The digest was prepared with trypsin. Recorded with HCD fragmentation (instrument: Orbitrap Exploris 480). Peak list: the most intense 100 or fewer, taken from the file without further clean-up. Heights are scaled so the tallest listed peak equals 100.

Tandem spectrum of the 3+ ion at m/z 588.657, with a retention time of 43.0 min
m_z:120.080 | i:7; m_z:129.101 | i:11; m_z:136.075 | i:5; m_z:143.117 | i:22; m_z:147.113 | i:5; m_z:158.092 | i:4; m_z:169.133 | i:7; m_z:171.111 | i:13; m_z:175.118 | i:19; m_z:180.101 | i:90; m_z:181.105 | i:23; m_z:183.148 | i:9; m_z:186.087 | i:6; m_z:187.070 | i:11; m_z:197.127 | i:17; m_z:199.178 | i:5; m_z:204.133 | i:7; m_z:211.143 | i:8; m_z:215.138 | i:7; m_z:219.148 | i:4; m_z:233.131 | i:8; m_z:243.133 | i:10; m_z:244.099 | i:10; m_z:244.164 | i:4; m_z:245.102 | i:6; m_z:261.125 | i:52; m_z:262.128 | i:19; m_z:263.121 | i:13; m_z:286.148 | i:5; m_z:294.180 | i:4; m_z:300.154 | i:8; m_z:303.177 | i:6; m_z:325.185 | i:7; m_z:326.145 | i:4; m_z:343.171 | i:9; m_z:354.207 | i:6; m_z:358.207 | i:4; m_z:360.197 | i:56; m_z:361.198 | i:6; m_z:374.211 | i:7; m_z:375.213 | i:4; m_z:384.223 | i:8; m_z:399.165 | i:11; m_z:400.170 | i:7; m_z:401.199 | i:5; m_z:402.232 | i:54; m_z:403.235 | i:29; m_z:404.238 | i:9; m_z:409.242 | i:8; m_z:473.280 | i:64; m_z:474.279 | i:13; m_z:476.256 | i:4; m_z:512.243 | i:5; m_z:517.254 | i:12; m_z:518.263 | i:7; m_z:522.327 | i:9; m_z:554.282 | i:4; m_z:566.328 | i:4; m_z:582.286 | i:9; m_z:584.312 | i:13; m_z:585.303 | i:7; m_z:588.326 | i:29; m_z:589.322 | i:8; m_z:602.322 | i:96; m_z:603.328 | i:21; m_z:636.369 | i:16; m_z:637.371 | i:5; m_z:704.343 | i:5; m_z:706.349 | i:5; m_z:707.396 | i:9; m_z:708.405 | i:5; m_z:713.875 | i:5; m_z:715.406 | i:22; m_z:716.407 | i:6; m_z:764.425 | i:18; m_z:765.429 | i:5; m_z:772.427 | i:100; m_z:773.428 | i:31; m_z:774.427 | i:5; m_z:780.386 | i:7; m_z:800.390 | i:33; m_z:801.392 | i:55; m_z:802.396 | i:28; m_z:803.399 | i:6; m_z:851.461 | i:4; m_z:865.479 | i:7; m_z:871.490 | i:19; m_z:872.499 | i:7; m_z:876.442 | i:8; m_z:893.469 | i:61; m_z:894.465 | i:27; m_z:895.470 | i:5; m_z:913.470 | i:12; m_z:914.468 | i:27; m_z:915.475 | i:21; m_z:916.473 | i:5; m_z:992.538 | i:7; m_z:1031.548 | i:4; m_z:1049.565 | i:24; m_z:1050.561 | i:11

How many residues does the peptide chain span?
17 amino acid residues.

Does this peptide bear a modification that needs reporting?
No, none to report.

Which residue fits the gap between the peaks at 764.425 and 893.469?
Observed difference: 129.044. Matching residue: glutamate (E). Residue mass: 129.043.

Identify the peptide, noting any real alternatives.
IPTPLNAGEVGIEIGQR
Certainty: confident

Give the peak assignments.
143.117 is internal GI-CO | 158.092 is y1-NH3 | 171.111 is internal GI | 175.118 is y1 | 183.148 is a2 | 186.087 is internal NA | 187.070 is internal GE | 211.143 is b2 | 215.138 is internal IE-CO | 243.133 is internal IE | 286.148 is y2-NH3 | 294.180 is b3-H2O | 300.154 is internal GIE | 303.177 is y2 | 325.185 is internal PLN | 343.171 is y3-NH3 | 358.207 is y6^2 | 360.197 is y3 | 361.198 is y3+i | 409.242 is b4 | 473.280 is y4 | 522.327 is b5 | 582.286 is internal PLNAGE | 584.312 is y5-H2O | 585.303 is y5-NH3 | 602.322 is y5 | 603.328 is y5+i | 636.369 is b6 | 637.371 is b6+i | 715.406 is y6 | 716.407 is y6+i | 764.425 is b8 | 765.429 is b8+i | 772.427 is y7 | 773.428 is y7+i | 774.427 is y7+2i | 865.479 is a9 | 871.490 is y8 | 872.499 is y8+i | 876.442 is b9-NH3 | 893.469 is b9 | 894.465 is b9+i | 895.470 is b9+2i | 992.538 is b10 | 1031.548 is b11-H2O | 1049.565 is b11 | 1050.561 is b11+i
Probable second peptide in the scan: IM(+15.99)LPWDPTGK, charge 2, m/z 587.30; its peaks: 147.113 is y1 | 204.133 is y2 | 261.125 is b2 | 374.211 is b3 | 402.232 is y4 | 800.390 is y7 | 913.470 is y8